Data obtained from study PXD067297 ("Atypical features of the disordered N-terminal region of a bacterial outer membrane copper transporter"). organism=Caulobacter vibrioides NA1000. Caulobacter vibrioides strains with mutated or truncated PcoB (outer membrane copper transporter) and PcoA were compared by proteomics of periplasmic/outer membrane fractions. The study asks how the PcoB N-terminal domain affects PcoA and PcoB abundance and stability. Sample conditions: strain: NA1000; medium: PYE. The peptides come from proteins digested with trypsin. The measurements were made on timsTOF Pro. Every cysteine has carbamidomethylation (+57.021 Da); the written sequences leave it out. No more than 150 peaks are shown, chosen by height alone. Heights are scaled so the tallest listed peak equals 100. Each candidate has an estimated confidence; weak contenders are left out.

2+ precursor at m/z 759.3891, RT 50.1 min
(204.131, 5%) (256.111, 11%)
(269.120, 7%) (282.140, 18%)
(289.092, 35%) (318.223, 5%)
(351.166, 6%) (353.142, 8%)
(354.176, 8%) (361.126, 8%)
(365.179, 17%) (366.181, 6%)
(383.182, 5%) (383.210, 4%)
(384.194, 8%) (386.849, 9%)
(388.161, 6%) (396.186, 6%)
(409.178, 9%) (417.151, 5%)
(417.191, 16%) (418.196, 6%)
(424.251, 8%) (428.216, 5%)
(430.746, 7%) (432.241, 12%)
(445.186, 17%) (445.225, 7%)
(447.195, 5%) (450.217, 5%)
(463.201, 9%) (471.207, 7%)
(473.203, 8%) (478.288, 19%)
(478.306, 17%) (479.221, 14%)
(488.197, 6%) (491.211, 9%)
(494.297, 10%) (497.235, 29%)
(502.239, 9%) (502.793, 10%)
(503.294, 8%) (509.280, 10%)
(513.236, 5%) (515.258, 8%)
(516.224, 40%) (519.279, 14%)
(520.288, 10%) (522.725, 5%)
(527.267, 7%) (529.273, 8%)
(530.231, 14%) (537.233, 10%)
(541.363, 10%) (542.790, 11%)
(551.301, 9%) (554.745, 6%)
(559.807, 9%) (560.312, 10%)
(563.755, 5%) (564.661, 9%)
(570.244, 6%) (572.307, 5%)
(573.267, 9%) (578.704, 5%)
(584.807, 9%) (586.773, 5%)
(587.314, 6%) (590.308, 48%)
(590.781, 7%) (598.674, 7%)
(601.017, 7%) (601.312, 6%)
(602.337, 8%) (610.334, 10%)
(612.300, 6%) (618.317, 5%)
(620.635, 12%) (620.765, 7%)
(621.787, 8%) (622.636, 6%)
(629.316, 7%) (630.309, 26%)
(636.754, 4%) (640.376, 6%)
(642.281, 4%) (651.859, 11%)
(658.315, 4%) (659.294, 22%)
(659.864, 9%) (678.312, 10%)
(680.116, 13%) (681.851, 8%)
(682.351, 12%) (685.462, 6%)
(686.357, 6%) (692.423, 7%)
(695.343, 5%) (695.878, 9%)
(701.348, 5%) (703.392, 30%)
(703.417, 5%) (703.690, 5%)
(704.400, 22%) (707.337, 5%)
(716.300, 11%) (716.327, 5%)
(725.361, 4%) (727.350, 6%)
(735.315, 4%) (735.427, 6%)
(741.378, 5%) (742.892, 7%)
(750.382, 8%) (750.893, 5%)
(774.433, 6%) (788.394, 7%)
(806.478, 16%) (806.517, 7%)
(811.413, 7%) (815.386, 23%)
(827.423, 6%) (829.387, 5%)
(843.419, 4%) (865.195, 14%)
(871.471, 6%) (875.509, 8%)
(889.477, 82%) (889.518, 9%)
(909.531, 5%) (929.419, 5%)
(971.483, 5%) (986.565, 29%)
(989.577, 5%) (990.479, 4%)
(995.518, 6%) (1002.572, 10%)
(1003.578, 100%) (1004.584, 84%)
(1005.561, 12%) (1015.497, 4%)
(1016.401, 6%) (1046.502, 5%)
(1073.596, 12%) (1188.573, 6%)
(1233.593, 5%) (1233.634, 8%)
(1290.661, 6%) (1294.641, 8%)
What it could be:
  GVAGCALWLASDLGK - confident
PTMs: only the fixed ones
Theoretical neutral mass: 1516.7708 Da
Precursor mass error: -4.7 ppm
Explained intensity: 24%
From protein: Enoyl-[acyl-carrier-protein] reductase [NADH] (fabI, A0A0H3CEH0)
Cleavage: one end was not made by the enzyme
Order not shown by the fragments: G1-A3, D12-L13, G14-K15
Fragment annotation:
204.131	y2
417.191	a5
418.196	a5 iso1
432.241	y4
445.186	b5
516.224	b6
519.279	y5
520.288	y5 iso1
572.307	y6-H2O
590.308	y6
601.312	a7
629.316	b7
703.392	y7
704.400	y7 iso1
750.382	parent-H2O 2+
750.893	parent-NH3 2+
815.386	b8
871.471	y8-H2O
889.477	y8
1002.572	y9
1073.596	y10
1233.634	y11
1290.661	y12